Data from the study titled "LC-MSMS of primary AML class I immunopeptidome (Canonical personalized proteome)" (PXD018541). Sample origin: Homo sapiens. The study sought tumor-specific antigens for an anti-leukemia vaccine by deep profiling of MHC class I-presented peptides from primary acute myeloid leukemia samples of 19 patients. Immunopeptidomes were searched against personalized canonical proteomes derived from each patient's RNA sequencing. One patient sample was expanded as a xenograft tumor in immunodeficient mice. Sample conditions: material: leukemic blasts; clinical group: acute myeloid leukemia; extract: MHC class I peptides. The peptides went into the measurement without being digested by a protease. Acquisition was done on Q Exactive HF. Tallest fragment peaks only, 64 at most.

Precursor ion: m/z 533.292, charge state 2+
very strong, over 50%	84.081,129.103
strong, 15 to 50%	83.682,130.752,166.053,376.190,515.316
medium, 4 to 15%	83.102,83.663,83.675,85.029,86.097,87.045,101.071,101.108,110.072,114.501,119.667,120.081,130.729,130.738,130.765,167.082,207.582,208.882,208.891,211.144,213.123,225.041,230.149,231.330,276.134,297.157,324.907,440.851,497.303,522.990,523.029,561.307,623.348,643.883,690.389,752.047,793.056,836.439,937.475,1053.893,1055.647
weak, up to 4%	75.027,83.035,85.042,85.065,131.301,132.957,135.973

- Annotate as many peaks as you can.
  84.081,immonium K-NH3
86.097,immonium L/I
101.071,immonium Q
101.108,a(1)
120.081,immonium F
166.053,y(1)
213.123,b(2)-NH3
230.149,b(2)
376.190,y(3)
561.307,y(5)
690.389,b(6)
836.439,y(7)
937.475,y(8)

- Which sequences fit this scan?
  KTFQGKPIM[Oxidation]
Certainty: almost certain, 99%